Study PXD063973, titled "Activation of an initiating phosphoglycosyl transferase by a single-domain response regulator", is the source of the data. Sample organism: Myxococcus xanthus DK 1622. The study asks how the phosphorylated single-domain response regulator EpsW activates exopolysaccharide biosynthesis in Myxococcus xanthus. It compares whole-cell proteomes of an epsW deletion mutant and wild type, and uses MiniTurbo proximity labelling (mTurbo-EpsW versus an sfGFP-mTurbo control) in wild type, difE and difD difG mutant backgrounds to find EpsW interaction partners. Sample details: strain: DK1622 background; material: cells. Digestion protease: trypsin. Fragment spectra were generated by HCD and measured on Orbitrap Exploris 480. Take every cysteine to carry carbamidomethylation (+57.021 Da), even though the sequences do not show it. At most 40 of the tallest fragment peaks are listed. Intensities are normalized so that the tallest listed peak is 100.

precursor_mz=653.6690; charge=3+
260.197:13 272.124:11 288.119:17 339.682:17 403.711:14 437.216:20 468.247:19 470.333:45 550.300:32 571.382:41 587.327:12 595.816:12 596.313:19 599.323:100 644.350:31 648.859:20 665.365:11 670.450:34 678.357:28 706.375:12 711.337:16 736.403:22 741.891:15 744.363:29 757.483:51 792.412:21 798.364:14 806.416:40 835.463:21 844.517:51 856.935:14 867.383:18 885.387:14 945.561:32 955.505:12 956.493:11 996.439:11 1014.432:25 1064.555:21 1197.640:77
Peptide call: SPSPVGADSSETSSVTPIIK
Est. probability: 99%
Other candidates: none found
Theoretical neutral mass: 1957.9844 Da
Precursor mass error: +0.4 ppm
Intensity explained: 38%
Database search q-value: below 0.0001
Order not shown by the fragments: S1-S3, P4-V5, G6-D8, P17-I18, I19-K20
Fragment assignments:
260.197 13 y2
272.124 11 b3
288.119 17 ?
339.682 17 ?
403.711 14 ?
437.216 20 ?
468.247 19 b5
470.333 45 y4
550.300 32 ?
571.382 41 y5
587.327 12 ?
595.816 12 ?
596.313 19 ?
599.323 100 ?
644.350 31 ?
648.859 20 ?
665.365 11 ?
670.450 34 y6
678.357 28 ?
706.375 12 ?
711.337 16 b8
736.403 22 ?
741.891 15 ?
744.363 29 ?
757.483 51 y7
792.412 21 ?
798.364 14 b9
806.416 40 ?
835.463 21 ?
844.517 51 y8
856.935 14 ?
867.383 18 b10-H2O
885.387 14 b10
945.561 32 y9
955.505 12 ?
956.493 11 ?
996.439 11 b11-H2O
1014.432 25 b11
1064.555 21 ?
1197.640 77 ?